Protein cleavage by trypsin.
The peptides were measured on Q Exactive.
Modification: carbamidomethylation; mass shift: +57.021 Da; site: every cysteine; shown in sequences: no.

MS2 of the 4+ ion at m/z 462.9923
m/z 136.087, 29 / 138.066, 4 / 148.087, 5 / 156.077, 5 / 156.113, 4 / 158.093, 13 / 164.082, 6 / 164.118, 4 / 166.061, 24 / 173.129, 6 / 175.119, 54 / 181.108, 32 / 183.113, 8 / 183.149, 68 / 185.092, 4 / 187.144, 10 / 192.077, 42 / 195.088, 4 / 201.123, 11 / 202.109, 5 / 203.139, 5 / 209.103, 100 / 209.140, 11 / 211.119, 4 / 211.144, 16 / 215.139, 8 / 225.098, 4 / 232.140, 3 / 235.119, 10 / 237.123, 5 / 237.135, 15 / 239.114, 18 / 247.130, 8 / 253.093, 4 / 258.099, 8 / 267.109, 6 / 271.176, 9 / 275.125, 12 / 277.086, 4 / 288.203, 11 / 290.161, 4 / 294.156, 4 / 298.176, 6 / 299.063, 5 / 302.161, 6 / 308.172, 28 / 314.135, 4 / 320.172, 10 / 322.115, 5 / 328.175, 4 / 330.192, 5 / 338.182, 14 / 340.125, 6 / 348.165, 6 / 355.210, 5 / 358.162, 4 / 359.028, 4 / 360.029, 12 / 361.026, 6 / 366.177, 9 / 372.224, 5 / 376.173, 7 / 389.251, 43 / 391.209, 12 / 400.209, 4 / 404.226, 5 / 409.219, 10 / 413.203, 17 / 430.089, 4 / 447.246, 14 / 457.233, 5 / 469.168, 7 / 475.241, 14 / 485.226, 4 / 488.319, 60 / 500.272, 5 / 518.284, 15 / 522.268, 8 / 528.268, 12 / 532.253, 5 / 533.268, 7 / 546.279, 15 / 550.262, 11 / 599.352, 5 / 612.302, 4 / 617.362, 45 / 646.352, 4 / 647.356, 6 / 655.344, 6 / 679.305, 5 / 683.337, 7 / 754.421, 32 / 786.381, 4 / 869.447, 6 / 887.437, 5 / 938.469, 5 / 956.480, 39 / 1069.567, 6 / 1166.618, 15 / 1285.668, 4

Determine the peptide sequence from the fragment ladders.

The precursor at m/z 462.9923 with charge 4+ has a neutral mass of 1847.940 Da.

The y-ion series, read from the C-terminus, with a start of 19.018 (water plus a proton):
y1 175.119: +156.101 = R
y2 288.203: +113.084 = L/I
y3 389.251: +101.048 = T
y4 488.319: +99.068 = V
y5 617.362: +129.043 = E
y6 754.421: +137.059 = H
y7 869.447: +115.026 = D
y8 956.480: +87.033 = S
y9 1069.567: +113.087 = L/I
y10 1166.618: +97.051 = P
Last y ion to MH+: 682.33 = residues not identified by this step

Start at 1.007 (a proton) and follow the b series from the N-terminus:
b2 209.103: +208.096 = maybe A + H; order not shown
b3 308.172: +99.069 = V
b4 409.219: +101.047 = T
b5 546.279: +137.060 = H
b6 683.337: +137.058 = H

Reading, N- to C-terminus: <gap 208.096>VTHHPLSDHEVTLR (unresolved stretches are given as masses). L is written for L/I.

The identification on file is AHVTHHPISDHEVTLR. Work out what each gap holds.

AH weighs 208.096, for the gap of 208.096.
Peptide mass: 1847.939 Da (calculated).

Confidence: very strong
Peak assignments: 175.12 [y1]; 288.20 [y2]; 389.25 [y3]; 488.32 [y4]; 617.36 [y5]; 754.42 [y6]; 869.45 [y7]; 956.48 [y8]; 1069.57 [y9]; 1166.62 [y10]; 209.10 [b2]; 308.17 [b3]; 409.22 [b4]; 546.28 [b5]; 683.34 [b6]; 158.09 [y1-NH3]; 271.18 [y2-NH3]; 372.22 [y3-NH3]; 599.35 [y5-H2O]; 938.47 [y8-H2O]; 1285.67 [y11-H2O]; 290.16 [b3-H2O]; 391.21 [b4-H2O]; 528.27 [b5-H2O]; 181.11 [a2]; 518.28 [a5]; 655.34 [a6]; 173.13 [internal VT-CO]; 183.11 [internal VT-H2O]; 183.15 [internal PI-CO]; 187.14 [internal TL-CO]; 201.12 [internal VT]; 209.14 [internal HV-CO]; 211.12 [internal TH-CO]; 211.14 [internal PI]; 215.14 [internal TL]; 225.10 [internal DH-CO]; 235.12 [internal HP]; 237.14 [internal HV]; 239.11 [internal TH]; 247.13 [internal HH-CO]; 253.09 [internal DH]; 267.11 [internal HE]; 275.13 [internal HH]; 298.18 [internal PIS]; 320.17 [internal HVT-H2O]; 322.12 [internal SDH-H2O]; 338.18 [internal HVT]; 340.13 [internal SDH]; 348.17 [internal HEV-H2O]; 358.16 [internal THH-H2O]; 366.18 [internal HEV]; 376.17 [internal THH]; 413.20 [internal PISD]; 469.17 [internal SDHE]; 475.24 [internal HVTH]; 550.26 [internal PISDH]; 679.31 [internal PISDHE]